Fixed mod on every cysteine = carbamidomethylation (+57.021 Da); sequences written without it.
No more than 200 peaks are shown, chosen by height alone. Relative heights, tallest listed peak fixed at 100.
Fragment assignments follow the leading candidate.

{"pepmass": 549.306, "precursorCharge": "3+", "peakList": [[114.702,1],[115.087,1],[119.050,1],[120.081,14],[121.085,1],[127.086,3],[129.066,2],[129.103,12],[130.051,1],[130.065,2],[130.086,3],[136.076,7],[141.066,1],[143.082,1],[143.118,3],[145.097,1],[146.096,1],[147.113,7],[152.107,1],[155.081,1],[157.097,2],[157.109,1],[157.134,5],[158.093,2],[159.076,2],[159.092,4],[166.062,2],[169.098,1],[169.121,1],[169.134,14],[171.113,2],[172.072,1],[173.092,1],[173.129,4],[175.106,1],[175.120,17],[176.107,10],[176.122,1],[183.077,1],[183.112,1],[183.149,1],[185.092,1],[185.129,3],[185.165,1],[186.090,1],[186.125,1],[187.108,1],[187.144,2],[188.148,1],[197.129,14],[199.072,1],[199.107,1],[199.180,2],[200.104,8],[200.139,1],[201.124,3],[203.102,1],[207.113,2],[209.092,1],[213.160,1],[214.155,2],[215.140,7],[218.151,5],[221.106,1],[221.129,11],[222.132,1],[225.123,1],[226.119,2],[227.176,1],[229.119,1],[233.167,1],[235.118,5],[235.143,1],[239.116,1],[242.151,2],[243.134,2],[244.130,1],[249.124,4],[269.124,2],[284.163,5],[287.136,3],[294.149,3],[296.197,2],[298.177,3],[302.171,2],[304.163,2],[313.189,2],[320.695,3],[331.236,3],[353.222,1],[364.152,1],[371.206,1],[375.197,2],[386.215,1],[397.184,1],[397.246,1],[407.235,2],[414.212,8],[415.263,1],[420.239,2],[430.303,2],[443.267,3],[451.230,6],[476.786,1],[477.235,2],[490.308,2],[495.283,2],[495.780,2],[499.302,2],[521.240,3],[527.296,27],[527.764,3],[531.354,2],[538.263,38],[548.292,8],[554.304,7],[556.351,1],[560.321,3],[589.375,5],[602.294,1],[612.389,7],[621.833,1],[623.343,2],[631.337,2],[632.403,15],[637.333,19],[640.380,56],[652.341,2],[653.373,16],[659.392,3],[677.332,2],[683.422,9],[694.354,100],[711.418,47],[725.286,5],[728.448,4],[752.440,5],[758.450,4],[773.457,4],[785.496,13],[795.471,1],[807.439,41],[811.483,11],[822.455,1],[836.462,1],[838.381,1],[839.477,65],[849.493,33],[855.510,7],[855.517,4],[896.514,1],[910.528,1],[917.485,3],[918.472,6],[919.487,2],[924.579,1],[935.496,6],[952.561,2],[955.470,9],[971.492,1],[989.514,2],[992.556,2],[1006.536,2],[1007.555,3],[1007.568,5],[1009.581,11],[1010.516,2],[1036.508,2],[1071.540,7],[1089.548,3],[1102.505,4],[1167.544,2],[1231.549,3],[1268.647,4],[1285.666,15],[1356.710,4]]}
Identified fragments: y1 +R 175.120, y2 +E 304.163, y3 +F 451.230, y3++ 226.119, y4 +S 538.263, y5 +V 637.333, y6 +G 694.354, y7 +L 807.439, y8 +Q 935.496, y9 +A 1006.536, b3 +RQE 414.212, b4 +L 527.296, b5 +L 640.380, b5++ 320.695, b6 +A 711.418, b7 +Q 839.477, b7++ 420.239, b8 +L 952.561, b8++ 476.786, b9 +G 1009.581, y1-H2O 157.109, y1-NH3 158.093, y2-NH3 287.136, y4-NH3 521.240, y6-NH3 677.332, y8-H2O 917.485, y8-NH3 918.472, y9-NH3 989.514, b3-NH3 397.184, b7-NH3 822.455, b9-NH3 992.556, a3 386.215, a4 499.302, a5 612.389, a6 683.422, a7 811.483, int GV-CO 129.103, int LG-CO 143.118, int GV 157.097, int LA-CO 157.134, int VS-H2O 169.098, int LG 171.113, int LA 185.129, int VS 187.108, int LL-CO 199.180, int AQ 200.104, int QL-CO 214.155, int EL-CO 215.140, int EL-H2O 225.123, int LL 227.176, int QL 242.151, int EL 243.134, int GVS 244.130, int LAQ 313.189, int SFE 364.152, imm(F) 120.081, imm(F) iso1 121.085, y1 iso1 176.122
Top candidate: RQELLAQLGVSFER 0.99
Mods: none
Elemental formula: C72H120N22O22
Share of listed intensity explained: 60%
Cleavages seen: 11 of 13
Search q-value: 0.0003
Neutral mass: 1644.896 Da
Order taken from the database: R1-E3

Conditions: Organism: Enterobacter cloacae. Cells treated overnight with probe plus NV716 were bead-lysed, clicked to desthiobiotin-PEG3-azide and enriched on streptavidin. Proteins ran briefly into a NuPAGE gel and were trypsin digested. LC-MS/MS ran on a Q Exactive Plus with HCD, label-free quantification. The sample: strain: ATCC 23355; material: cell lysate; extract: streptavidin enrichment of click-labelled proteins. The proteins had been digested by trypsin. The peptides were measured on Q Exactive Plus. Peaks come from MaxQuant's processed lists, in which most multiply charged fragments are given as 1+.